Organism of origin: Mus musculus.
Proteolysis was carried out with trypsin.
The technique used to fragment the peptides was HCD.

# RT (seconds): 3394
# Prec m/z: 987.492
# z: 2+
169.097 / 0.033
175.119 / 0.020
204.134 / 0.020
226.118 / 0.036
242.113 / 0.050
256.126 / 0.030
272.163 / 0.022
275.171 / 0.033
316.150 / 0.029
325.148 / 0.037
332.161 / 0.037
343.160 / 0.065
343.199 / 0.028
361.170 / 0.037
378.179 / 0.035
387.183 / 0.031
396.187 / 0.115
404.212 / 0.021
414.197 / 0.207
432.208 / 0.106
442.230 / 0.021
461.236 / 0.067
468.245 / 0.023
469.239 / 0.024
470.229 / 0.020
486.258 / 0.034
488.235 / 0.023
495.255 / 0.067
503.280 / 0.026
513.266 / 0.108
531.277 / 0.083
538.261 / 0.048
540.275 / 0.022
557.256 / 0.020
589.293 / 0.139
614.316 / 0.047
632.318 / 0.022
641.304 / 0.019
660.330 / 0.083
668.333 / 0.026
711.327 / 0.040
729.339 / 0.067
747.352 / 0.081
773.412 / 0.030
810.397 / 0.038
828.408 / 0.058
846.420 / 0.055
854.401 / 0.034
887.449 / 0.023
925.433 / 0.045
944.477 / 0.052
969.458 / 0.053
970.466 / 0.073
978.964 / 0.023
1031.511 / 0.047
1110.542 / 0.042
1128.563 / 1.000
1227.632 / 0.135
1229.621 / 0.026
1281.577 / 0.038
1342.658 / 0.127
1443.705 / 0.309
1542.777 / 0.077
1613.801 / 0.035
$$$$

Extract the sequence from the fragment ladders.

The precursor at m/z 987.492, charge 2+, has a neutral mass of 1972.969 Da.

y ladder, read from the C-terminal end, beginning with water plus a proton (19.018):
y2 204.134: +185.116 = a gap that may be G + K (this step gives no order)
y3 275.171: +71.037 = A
y4 404.212: +129.041 = E
y5 461.236: +57.024 = G
y? 589.293: +128.057 = a gap that may be Q, or A + G (this step gives no order)
y? 660.330: +71.037 = A
y? 773.412: +113.082 = L/I
y? 887.449: +114.037 = N
y? 944.477: +57.028 = G
y? 1031.511: +87.034 = S
y? 1128.563: +97.052 = P
y? 1227.632: +99.069 = V
y? 1342.658: +115.026 = D
y? 1443.705: +101.047 = T
y? 1542.777: +99.072 = V
y? 1613.801: +71.024 = A
Last y ion to MH+: 360.18 = residues not identified by this step

Reading from the N-terminal end, the b series starts at a proton (1.007):
b? 361.170: +360.163 = residues not identified by this step
b? 432.208: +71.038 = A
b? 531.277: +99.069 = V
b? 632.318: +101.041 = T
b? 747.352: +115.034 = D
b? 846.420: +99.068 = V

Partial sequence: [360.163]AVTDVPSGNLA[128.057]GEA[185.116]. Read L as L or I.

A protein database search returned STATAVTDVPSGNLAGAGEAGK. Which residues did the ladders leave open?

Gap 360.163 -> STAT (360.164)
Gap 128.057 -> GA (128.059)
Gap 185.116 -> GK (185.116)
The whole peptide comes to 1972.970 Da, against 1972.969 measured.

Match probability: 99%
Annotation:
y13: 1128.563
y16: 1443.705
b5-H2O: 414.197
y7: 589.293
y14: 1227.632
y15: 1342.658
b6-H2O: 513.266
b5: 432.208
b6: 531.277
y8: 660.330
b8: 747.352
y17: 1542.777
y5: 461.236
b8-H2O: 729.339
b4-H2O: 343.160
b9-H2O: 828.408
b9: 846.420
y11: 944.477
b3-H2O: 242.113
y14++: 614.316
y12: 1031.511
y13-H2O: 1110.542
b4: 361.170
y18: 1613.801
y3: 275.171
y4-NH3: 387.183
y9: 773.412
internal VTD: 316.150
internal ATAV: 343.199
a6: 503.280
internal PSGNL: 469.239
y10: 887.449
b7: 632.318
internal PSGNLA: 540.275
y4: 404.212
y2: 204.134